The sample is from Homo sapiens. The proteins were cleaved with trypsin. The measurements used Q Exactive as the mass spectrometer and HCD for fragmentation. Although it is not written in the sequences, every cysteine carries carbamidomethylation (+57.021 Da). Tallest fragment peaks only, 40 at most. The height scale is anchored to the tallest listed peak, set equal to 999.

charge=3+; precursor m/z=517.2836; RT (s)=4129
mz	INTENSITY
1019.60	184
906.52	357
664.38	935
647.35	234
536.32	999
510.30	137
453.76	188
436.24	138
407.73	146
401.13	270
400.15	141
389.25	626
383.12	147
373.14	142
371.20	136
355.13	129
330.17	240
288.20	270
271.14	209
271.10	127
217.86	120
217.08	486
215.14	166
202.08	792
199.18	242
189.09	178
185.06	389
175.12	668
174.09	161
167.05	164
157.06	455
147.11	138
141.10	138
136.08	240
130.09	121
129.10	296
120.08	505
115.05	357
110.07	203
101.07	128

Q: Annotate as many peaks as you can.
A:
175.12: y1
288.20: y2
389.25: y3
536.32: y4
664.38: y5
906.52: y6
453.76: y6++
1019.60: y7
510.30: y7++
202.08: b2
647.35: y5-NH3
185.06: b2-NH3
271.10: b3-H2O
400.15: b4-H2O
401.13: b4-NH3
174.09: a2
189.09: internal SE-CO
215.14: internal TL
217.08: internal SE
330.17: internal SEI
371.20: internal K(+114.04)Q
101.07: Imm-Q
120.08: Imm-F

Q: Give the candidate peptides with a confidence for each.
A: SNSEILK(+114.04)QFTLR
Probability: 99%